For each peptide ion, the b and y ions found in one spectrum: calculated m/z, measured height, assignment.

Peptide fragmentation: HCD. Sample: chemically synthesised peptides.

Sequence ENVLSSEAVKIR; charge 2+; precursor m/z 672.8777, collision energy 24
mz: 175.119, int: 0.11 (y1);
mz: 244.093, int: 0.37 (b2);
mz: 288.203, int: 0.08 (y2);
mz: 343.161, int: 0.53 (b3);
mz: 416.298, int: 0.13 (y3);
mz: 445.259, int: 0.02 (y8++);
mz: 456.245, int: 0.15 (b4);
mz: 501.801, int: 0.17 (y9++);
mz: 515.366, int: 0.09 (y4);
mz: 543.277, int: 0.14 (b5);
mz: 551.335, int: 0.27 (y10++);
mz: 586.404, int: 0.13 (y5);
mz: 608.356, int: 0.14 (y11++);
mz: 715.446, int: 0.13 (y6);
mz: 802.478, int: 0.36 (y7);
mz: 889.510, int: 1.00 (y8);
mz: 1002.594, int: 0.74 (y9);
mz: 1101.663, int: 0.10 (y10);
mz: 1170.636, int: 0.04 (b11)

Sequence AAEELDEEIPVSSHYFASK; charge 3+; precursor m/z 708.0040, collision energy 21
mz: 143.081, int: 0.41 (b2);
mz: 147.113, int: 0.02 (y1);
mz: 234.145, int: 0.01 (y2);
mz: 272.124, int: 0.26 (b3);
mz: 401.167, int: 0.32 (b4);
mz: 452.250, int: 0.01 (y4);
mz: 463.722, int: 0.02 (y8++);
mz: 513.256, int: 0.01 (y9++);
mz: 514.251, int: 0.24 (b5);
mz: 561.783, int: 0.68 (y10++);
mz: 615.314, int: 0.02 (y5);
mz: 618.325, int: 0.18 (y11++);
mz: 629.278, int: 0.09 (b6);
mz: 682.846, int: 0.26 (y12++);
mz: 747.367, int: 0.28 (y13++);
mz: 752.373, int: 0.01 (y6);
mz: 758.320, int: 0.04 (b7);
mz: 804.881, int: 1.00 (y14++);
mz: 839.405, int: 0.03 (y7);
mz: 861.423, int: 0.63 (y15++);
mz: 887.363, int: 0.08 (b8);
mz: 925.944, int: 0.48 (y16++);
mz: 926.437, int: 0.55 (y8);
mz: 990.465, int: 0.41 (y17++);
mz: 1000.447, int: 0.07 (b9);
mz: 1025.505, int: 0.02 (y9);
mz: 1025.984, int: 0.03 (y18++);
mz: 1122.558, int: 0.33 (y10);
mz: 1235.642, int: 0.01 (y11)

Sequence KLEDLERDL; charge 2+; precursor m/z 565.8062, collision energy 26
mz: 132.102, int: 0.07 (y1);
mz: 242.186, int: 0.18 (b2);
mz: 403.230, int: 0.10 (y3);
mz: 486.256, int: 0.14 (b4);
mz: 500.259, int: 0.21 (b8++);
mz: 532.273, int: 0.10 (y4);
mz: 645.357, int: 0.31 (y5);
mz: 760.384, int: 0.29 (y6);
mz: 889.426, int: 1.00 (y7);
mz: 1002.510, int: 0.92 (y8)

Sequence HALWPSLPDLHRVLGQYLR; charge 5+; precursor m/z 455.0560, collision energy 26
mz: 175.119, int: 0.04 (y1);
mz: 209.103, int: 0.26 (b2);
mz: 226.137, int: 0.01 (y3++);
mz: 254.637, int: 0.20 (b4++);
mz: 288.203, int: 0.05 (y2);
mz: 290.166, int: 0.01 (y4++);
mz: 303.163, int: 0.01 (b5++);
mz: 322.187, int: 0.32 (b3);
mz: 381.224, int: 0.06 (y9+++);
mz: 418.919, int: 0.32 (y10+++);
mz: 451.266, int: 0.10 (y3);
mz: 489.612, int: 0.77 (y12+++);
mz: 502.804, int: 0.06 (y8++);
mz: 508.267, int: 0.30 (b4);
mz: 509.261, int: 0.09 (b9++);
mz: 527.307, int: 0.08 (y13+++);
mz: 556.318, int: 0.05 (y14+++);
mz: 571.333, int: 0.17 (y9++);
mz: 579.325, int: 0.01 (y4);
mz: 588.669, int: 0.34 (y15+++);
mz: 627.875, int: 0.23 (y10++);
mz: 636.346, int: 0.08 (y5);
mz: 685.389, int: 0.17 (y11++);
mz: 692.352, int: 0.01 (b6);
mz: 733.915, int: 1.00 (y12++);
mz: 749.430, int: 0.01 (y6);
mz: 790.457, int: 0.11 (y13++);
mz: 833.973, int: 0.20 (y14++);
mz: 848.499, int: 0.01 (y7)

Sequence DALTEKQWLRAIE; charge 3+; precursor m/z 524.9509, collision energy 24
mz: 148.060, int: 0.15 (y1);
mz: 187.071, int: 0.29 (b2);
mz: 300.155, int: 0.11 (b3);
mz: 393.703, int: 0.01 (b7++);
mz: 394.227, int: 0.02 (y6++);
mz: 401.203, int: 0.04 (b4);
mz: 458.256, int: 0.01 (y7++);
mz: 486.743, int: 0.02 (b8++);
mz: 488.283, int: 0.08 (y4);
mz: 522.303, int: 0.05 (y8++);
mz: 530.246, int: 0.01 (b5);
mz: 586.825, int: 0.17 (y9++);
mz: 601.367, int: 0.08 (y5);
mz: 621.336, int: 0.02 (b10++);
mz: 637.349, int: 1.00 (y10++);
mz: 656.854, int: 0.08 (b11++);
mz: 658.341, int: 0.01 (b6);
mz: 693.891, int: 0.91 (y11++);
mz: 713.396, int: 0.14 (b12++);
mz: 729.409, int: 0.02 (y12++);
mz: 786.399, int: 0.04 (b7);
mz: 787.446, int: 0.07 (y6);
mz: 915.505, int: 0.02 (y7);
mz: 972.479, int: 0.01 (b8)

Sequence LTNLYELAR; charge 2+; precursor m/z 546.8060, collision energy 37
mz: 175.119, int: 0.25 (y1);
mz: 215.139, int: 0.17 (b2);
mz: 246.156, int: 0.10 (y2);
mz: 326.177, int: 0.01 (y5++);
mz: 329.182, int: 0.16 (b3);
mz: 359.240, int: 0.25 (y3);
mz: 382.719, int: 0.01 (y6++);
mz: 442.266, int: 0.01 (b4);
mz: 488.283, int: 0.43 (y4);
mz: 605.329, int: 0.01 (b5);
mz: 651.346, int: 1.00 (y5);
mz: 734.372, int: 0.01 (b6);
mz: 764.430, int: 0.39 (y6);
mz: 878.473, int: 0.79 (y7);
mz: 979.521, int: 0.30 (y8)